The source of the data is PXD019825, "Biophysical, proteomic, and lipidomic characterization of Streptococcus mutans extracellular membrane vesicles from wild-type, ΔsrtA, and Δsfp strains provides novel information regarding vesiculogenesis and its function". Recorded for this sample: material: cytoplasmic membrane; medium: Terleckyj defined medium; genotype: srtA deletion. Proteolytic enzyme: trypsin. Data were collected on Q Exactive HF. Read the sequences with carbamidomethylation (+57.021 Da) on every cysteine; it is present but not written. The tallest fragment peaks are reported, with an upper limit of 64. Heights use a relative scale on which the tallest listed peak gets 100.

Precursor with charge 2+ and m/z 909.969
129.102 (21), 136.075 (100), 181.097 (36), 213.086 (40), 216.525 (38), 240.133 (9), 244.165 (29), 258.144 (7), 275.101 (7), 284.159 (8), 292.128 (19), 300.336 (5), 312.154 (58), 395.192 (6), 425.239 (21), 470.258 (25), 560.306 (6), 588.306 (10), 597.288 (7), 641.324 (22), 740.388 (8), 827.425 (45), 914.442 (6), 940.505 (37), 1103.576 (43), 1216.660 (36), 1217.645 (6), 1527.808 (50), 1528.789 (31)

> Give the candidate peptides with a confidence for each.
YQPDVLYLSVGNPEPK, secure

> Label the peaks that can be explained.
129.10,y1-18
136.08,imm(Y)
213.09,internal-PD
244.17,y2
275.10,b2-17
292.13,b2
312.15,internal-PDV
425.24,internal-PDVL
470.26,y4
588.31,internal-PDVLY
641.32,y6
740.39,y7
827.43,y8
940.51,y9
1103.58,y10
1216.66,y11
1527.81,y14

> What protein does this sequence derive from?
7-carboxy-7-deazaguanine synthase (queE, A0AAX1K464), residues 177 to 192.

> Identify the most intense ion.
Peak at m/z 136.075, assigned imm(Y): the immonium ion of tyrosine.